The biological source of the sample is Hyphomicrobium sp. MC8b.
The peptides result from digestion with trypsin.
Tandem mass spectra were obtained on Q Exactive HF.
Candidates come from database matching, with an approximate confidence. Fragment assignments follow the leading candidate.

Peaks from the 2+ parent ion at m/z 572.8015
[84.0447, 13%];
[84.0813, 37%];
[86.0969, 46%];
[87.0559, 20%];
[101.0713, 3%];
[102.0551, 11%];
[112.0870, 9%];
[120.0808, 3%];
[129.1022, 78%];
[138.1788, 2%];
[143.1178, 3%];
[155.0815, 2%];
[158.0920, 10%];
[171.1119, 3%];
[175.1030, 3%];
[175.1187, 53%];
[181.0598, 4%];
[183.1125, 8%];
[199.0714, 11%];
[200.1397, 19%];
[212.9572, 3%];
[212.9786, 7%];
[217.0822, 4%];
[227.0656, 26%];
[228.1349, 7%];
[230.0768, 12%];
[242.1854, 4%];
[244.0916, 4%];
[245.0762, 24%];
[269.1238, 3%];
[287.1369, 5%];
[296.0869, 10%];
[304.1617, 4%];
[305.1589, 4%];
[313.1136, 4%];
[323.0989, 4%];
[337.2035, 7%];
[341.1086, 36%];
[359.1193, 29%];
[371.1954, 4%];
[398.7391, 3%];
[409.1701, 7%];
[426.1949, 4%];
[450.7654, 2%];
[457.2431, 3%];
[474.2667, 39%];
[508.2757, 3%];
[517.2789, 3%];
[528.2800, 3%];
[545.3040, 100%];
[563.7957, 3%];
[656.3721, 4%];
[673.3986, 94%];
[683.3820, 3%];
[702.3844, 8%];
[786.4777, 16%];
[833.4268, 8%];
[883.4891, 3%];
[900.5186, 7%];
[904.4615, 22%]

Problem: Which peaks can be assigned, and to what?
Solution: {"84.0447": "Imm-E-H2O", "84.0813": "Imm-K-NH3", "86.0969": "Imm-L/I", "87.0559": "Imm-N", "102.0551": "a1", "112.0870": "Imm-R-NH3", "143.1178": "internal-GL-CO", "158.0920": "y1-NH3", "171.1119": "internal-GL", "175.1187": "y1", "200.1397": "internal-KA", "217.0822": "a2", "227.0656": "b2-H2O", "228.1349": "internal-NI", "230.0768": "internal-DN", "242.1854": "internal-IK", "245.0762": "b2", "287.1369": "y2-NH3", "304.1617": "y2", "337.2035": "y6 2+", "341.1086": "b3-H2O", "359.1193": "b3", "450.7654": "y8 2+", "457.2431": "y4-NH3", "474.2667": "y4", "508.2757": "y9 2+", "528.2800": "y5-NH3", "545.3040": "y5", "563.7957": "parent-H2O 2+", "656.3721": "y6-NH3", "673.3986": "y6", "786.4777": "y7", "883.4891": "y8-NH3", "900.5186": "y8"}

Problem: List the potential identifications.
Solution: EDNIKAGLER
Probability: 99%

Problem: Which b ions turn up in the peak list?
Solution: b2 and b3.

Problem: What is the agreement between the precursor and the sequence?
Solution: Theoretical m/z = 572.8015, thus error = 0.0 ppm.